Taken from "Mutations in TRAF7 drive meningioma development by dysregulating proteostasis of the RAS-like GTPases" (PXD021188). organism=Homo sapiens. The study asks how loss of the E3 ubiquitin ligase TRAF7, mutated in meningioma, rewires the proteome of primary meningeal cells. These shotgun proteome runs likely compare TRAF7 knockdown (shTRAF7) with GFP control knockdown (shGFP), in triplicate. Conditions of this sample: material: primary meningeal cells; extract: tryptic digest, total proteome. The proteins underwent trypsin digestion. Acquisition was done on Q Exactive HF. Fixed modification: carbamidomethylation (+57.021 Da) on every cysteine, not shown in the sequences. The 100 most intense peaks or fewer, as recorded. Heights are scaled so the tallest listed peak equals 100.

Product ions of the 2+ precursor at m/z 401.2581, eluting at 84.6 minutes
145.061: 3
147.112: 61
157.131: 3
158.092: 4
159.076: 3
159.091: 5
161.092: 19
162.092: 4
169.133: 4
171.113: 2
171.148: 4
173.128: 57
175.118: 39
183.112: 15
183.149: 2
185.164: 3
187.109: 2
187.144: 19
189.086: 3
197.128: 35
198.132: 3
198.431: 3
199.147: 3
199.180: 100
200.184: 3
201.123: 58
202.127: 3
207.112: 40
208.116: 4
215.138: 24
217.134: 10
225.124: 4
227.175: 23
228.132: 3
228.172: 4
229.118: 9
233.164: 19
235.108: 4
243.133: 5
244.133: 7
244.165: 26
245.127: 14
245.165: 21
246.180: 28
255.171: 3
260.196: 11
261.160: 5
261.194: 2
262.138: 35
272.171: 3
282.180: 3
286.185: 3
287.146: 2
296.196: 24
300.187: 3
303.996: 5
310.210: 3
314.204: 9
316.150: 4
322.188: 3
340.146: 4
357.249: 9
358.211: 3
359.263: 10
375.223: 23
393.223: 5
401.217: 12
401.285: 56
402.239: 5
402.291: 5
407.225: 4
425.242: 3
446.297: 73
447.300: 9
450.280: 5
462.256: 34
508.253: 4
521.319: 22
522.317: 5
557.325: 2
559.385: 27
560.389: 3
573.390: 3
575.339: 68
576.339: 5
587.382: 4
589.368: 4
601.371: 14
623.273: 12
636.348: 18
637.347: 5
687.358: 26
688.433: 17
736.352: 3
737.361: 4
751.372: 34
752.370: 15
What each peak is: 199.18 a2; 575.34 y5; 147.11 y1; 262.14 y2; 462.26 y4; 296.20 int ILS-H2O; 227.18 b2; 375.22 y3; 314.20 int ILS; 576.34 y5 13C; 316.15 int SLD; 200.18 a2 13C; 557.33 y5-H2O
Top hit: LILSLDK (confidence 0.80); alternatively ILLSLDK (confidence 0.10); alternatively LLISLDK (confidence 0.10)
Mass alone cannot separate the I and L versions.
Measured neutral mass: 800.502 Da